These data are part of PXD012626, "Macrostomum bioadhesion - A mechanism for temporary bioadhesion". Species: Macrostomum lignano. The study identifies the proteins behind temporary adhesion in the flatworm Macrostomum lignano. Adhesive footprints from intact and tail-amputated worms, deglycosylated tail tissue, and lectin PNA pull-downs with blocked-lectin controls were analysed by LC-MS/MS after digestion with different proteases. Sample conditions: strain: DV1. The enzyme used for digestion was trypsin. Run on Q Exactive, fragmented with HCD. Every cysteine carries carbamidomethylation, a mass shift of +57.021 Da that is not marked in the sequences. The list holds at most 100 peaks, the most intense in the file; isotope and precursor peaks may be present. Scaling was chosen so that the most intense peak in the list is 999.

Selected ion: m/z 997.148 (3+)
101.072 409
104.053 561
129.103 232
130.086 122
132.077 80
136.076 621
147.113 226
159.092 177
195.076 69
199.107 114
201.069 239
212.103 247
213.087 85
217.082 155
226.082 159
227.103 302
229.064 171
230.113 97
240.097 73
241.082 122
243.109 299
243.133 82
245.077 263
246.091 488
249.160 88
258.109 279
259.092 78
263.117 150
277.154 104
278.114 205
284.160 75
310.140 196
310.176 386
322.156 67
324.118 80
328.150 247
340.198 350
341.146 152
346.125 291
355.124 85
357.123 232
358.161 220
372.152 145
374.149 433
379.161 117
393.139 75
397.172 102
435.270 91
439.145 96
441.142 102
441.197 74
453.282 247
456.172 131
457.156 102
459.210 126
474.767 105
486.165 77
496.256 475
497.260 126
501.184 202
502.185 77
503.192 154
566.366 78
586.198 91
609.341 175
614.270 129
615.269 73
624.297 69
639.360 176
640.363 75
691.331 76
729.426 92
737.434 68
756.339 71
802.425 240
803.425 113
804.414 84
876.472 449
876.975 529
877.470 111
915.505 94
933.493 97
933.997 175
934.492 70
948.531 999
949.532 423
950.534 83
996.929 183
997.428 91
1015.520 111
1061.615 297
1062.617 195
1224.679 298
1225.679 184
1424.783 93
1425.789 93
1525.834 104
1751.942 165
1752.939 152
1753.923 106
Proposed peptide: MNQETDELYNPETSLYLPNKIWYK (high)
Modified residues: none
Formula: C136H201N31O43S
Calculated monoisotopic mass: 2988.4215 Da
Matched intensity: 80%
Residues whose order the peaks leave open: M1-N2, T5-Y9, P11-E12, S14-L15, P18-N19
What each peak is: 147.113 y(1) +K; 310.176 y(2) +Y; 496.256 y(3) +W; 609.341 y(4) +I; 737.434 y(5) +K; 948.531 y(7) +PN; 474.767 y(7)++; 1061.615 y(8) +L; 1224.679 y(9) +Y; 1424.783 y(11) +SL; 1525.834 y(12) +T; 1751.942 y(14) +PE; 876.472 y(14)++; 933.493 y(15)++ +N; 246.091 b(2) +MN; 374.149 b(3) +Q; 503.192 b(4) +E; 129.103 y(1)-H2O; 130.086 y(1)-NH3; 229.064 b(2)-NH3; 357.123 b(3)-NH3; 486.165 b(4)-NH3; 199.107 int(PE-CO); 212.103 int(NP); 217.082 int(TD); 227.103 int(PE); 230.113 int(QE-CO); 240.097 int(QE-H2O); 243.109 int(NQ); 243.133 int(EL); 245.077 int(DE); 249.160 int(LY-CO); 258.109 int(QE); 277.154 int(LY); 278.114 int(YN); 310.140 int(PET-H2O); 328.150 int(PET); 340.198 int(PNK); 341.146 int(NPE); 346.125 int(ETD); 358.161 int(DEL); 372.152 int(NQE); 453.282 int(LPNK); 459.210 int(TDEL); 639.360 int(PNKIW); 691.331 int(PETSLY); 802.425 int(PNKIWY); 101.072 Q immonium; 104.053 M immonium; 136.076 Y immonium; 159.092 W immonium; 497.260 y(3) iso1; 640.363 int(PNKIW) iso1; 803.425 int(PNKIWY) iso1; 876.975 y(14)++ iso1; 877.470 y(14)++ iso2; 933.997 y(15)++ iso1; 934.492 y(15)++ iso2; 949.532 y(7) iso1; 950.534 y(7) iso2; 1062.617 y(8) iso1; 1225.679 y(9) iso1; 1425.789 y(11) iso1; 1752.939 y(14) iso1